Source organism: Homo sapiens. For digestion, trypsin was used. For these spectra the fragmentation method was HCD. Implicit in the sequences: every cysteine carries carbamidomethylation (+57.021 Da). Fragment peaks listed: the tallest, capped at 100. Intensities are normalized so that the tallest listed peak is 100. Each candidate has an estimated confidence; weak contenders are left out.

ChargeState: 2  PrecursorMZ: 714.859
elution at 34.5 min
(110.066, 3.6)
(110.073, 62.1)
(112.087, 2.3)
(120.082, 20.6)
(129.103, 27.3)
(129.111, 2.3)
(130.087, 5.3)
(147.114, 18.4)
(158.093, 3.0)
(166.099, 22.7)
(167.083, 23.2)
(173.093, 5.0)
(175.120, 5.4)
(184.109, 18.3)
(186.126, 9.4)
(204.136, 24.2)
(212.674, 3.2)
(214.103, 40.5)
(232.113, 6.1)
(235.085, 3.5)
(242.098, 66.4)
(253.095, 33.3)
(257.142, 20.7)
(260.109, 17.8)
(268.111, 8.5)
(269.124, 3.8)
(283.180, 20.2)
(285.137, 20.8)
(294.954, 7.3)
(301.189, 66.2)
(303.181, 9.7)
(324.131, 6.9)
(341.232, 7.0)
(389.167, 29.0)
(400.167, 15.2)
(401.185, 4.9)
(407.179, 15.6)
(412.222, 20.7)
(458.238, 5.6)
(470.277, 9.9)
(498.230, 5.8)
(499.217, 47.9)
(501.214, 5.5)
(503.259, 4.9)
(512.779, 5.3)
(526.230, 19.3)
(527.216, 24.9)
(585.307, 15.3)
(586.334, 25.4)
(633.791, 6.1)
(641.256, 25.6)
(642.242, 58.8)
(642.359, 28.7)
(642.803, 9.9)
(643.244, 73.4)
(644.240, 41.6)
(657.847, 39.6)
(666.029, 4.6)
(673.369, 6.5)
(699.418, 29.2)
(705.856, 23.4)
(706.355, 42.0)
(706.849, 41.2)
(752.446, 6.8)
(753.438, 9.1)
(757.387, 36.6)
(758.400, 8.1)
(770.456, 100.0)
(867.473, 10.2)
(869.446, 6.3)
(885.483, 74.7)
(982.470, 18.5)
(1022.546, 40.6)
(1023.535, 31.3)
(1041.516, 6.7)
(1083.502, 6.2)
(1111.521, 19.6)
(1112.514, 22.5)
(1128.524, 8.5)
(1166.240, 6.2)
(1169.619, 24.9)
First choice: QMFHDALREPGK
Match probability: 99%
Formula: C62H97N19O18S
Matched intensity: 64%
Cleavages seen: 9 of 11
Protein match: Interferon regulatory factor 2-binding protein 1 (IRF2BP1, Q8IU81)
Position in protein: 295-306
Organism: Homo sapiens
Observed mass: 1427.703 Da
Residues whose order the peaks leave open: Q1-M2, R8-E9
Peak labels: 110.073 is imm H | 112.087 is imm R-NH3 | 120.082 is imm F | 129.103 is y1-H2O | 130.087 is y1-NH3 | 147.114 is y1 | 186.126 is y2-H2O | 204.136 is y2 | 232.113 is a2 | 242.098 is b2-H2O | 253.095 is int. HD | 257.142 is int. FH-CO | 260.109 is b2 | 283.180 is y3-H2O | 285.137 is int. FH | 301.189 is y3 | 324.131 is int. HDA | 341.232 is int. ALR | 389.167 is b3-H2O | 400.167 is int. FHD | 407.179 is b3 | 412.222 is y4-H2O | 470.277 is int. ALRE | 503.259 is y9-NH3++ | 526.230 is b4-H2O | 527.216 is b4-NH3 | 585.307 is y10++ | 586.334 is y5 | 641.256 is b5-H2O | 642.242 is b5-NH3 | 699.418 is y6 | 705.856 is p-H2O++ | 706.355 is p-NH3++ | 752.446 is y7-H2O | 753.438 is y7-NH3 | 770.456 is y7 | 867.473 is y8-H2O | 885.483 is y8 | 982.470 is b8-NH3 | 1022.546 is y9 | 1111.521 is b9-NH3 | 1128.524 is b9 | 1169.619 is y10